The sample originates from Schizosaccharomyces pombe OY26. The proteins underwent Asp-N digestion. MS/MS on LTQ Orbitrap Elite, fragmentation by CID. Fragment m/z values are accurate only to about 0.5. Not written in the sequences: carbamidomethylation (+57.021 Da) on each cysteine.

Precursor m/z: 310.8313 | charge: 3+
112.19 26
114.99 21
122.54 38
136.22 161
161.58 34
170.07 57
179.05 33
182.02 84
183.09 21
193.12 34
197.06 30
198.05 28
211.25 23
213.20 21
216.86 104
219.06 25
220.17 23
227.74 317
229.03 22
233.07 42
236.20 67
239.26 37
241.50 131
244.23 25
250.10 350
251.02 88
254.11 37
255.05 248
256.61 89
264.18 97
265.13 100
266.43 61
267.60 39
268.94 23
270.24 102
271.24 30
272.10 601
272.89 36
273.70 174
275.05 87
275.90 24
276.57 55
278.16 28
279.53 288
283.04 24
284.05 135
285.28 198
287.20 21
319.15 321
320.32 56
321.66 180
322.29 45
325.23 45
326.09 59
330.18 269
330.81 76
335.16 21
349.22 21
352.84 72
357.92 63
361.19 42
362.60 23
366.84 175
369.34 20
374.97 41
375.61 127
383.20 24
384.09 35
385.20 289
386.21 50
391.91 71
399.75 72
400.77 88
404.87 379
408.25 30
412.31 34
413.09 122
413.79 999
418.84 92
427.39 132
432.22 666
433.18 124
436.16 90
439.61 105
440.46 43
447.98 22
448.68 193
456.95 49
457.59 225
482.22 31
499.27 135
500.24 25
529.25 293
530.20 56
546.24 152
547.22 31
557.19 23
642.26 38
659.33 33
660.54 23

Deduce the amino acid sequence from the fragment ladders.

In neutral form, the 3+ precursor at m/z 310.8313 has a mass of 929.472 Da.

From a start of water plus a proton (19.018), the y ions read from the C-terminal end:
y1 182.02: +163.00 = Y
y2 319.15: +137.13 = H
y3 432.22: +113.07 = L/I
y4 546.24: +114.02 = N
y5 659.33: +113.09 = L/I
The whole peptide (MH+) lies 271.15 above the last y ion, matching a mass that would fit D + R

b ions in order from the N-terminus, measured from a proton (1.007):
b2 272.10: +271.09 = a mass that would fit D + R
b3 385.20: +113.10 = L/I
b4 499.27: +114.07 = N
Delta (MH+ - H2O - last b): 413.20 = unidentified residues

Combined: [gap 271.09]LNLHY. These steps give only the mass of each gap. I and L are not distinguished.

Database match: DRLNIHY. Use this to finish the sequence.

The gap of 271.09 is DR, calculated 271.128.
Its calculated mass is 929.472 Da, and the precursor gives 929.472.

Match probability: 99%
Interpreted peaks: 182.02 y(1), 250.10 b(4)(2+), 255.05 b(2)-NH3, 272.10 b(2), 273.70 y(4)(2+), 319.15 y(2), 330.18 y(5)(2+), 385.20 b(3), 386.21 b(3) M+1, 432.22 y(3), 433.18 y(3) M+1, 499.27 b(4), 500.24 b(4) M+1, 529.25 y(4)-NH3, 530.20 y(4)-NH3 M+1, 546.24 y(4), 547.22 y(4) M+1, 659.33 y(5)